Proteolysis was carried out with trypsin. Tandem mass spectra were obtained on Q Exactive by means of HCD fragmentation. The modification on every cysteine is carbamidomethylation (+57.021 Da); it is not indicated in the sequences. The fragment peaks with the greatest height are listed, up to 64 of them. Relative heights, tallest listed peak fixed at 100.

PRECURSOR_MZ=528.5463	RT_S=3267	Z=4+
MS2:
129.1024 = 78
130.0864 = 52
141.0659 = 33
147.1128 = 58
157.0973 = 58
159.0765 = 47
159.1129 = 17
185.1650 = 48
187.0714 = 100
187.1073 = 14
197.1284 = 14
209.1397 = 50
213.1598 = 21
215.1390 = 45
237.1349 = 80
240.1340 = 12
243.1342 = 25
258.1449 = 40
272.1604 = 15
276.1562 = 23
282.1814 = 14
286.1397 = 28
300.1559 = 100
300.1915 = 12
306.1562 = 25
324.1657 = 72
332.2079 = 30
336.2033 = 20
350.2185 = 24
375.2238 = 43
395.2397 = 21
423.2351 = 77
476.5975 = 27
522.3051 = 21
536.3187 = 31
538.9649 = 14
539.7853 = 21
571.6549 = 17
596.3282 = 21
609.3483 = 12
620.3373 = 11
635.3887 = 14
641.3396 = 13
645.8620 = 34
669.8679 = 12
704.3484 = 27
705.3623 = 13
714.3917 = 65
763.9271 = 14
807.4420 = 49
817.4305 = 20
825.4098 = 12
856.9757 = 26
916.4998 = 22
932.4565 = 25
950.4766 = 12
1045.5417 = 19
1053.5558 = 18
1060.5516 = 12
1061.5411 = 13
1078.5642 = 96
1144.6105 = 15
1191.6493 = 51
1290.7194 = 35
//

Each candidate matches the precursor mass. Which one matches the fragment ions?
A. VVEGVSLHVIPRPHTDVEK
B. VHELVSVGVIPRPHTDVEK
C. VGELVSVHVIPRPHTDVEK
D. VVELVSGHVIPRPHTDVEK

C, i.e. VGELVSVHVIPRPHTDVEK.

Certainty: highly likely
Identified fragments: 129.1024: a(2); 130.0864: y(1)-NH3; 147.1128: y(1); 157.0973: b(2); 159.0765: internal GE-CO; 159.1129: internal VS-CO; 185.1650: internal LV-CO; 187.0714: internal GE; 187.1073: internal VS; 209.1397: internal VH-CO; 213.1598: internal LV; 215.1390: internal EL-CO; 237.1349: internal VH; 243.1342: internal EL; 258.1449: a(3); 276.1562: y(2); 282.1814: internal LVS-H2O; 286.1397: b(3); 300.1559: internal GEL; 300.1915: internal LVS; 306.1562: internal SVH-H2O; 324.1657: internal SVH; 336.2033: internal VHV; 350.2185: internal HVI; 375.2238: y(3); 423.2351: internal VSVH; 476.5975: y(12)^3; 539.7853: y(9)^2; 571.6549: y(15)^3; 596.3282: y(10)^2; 609.3483: y(16)^3; 645.8620: y(11)^2; 704.3484: internal PRPHTD; 714.3917: y(12)^2; 763.9271: y(13)^2; 807.4420: y(14)^2; 825.4098: y(7); 856.9757: y(15)^2; 1060.5516: y(9)-H2O; 1061.5411: y(9)-NH3; 1078.5642: y(9); 1191.6493: y(10); 1290.7194: y(11)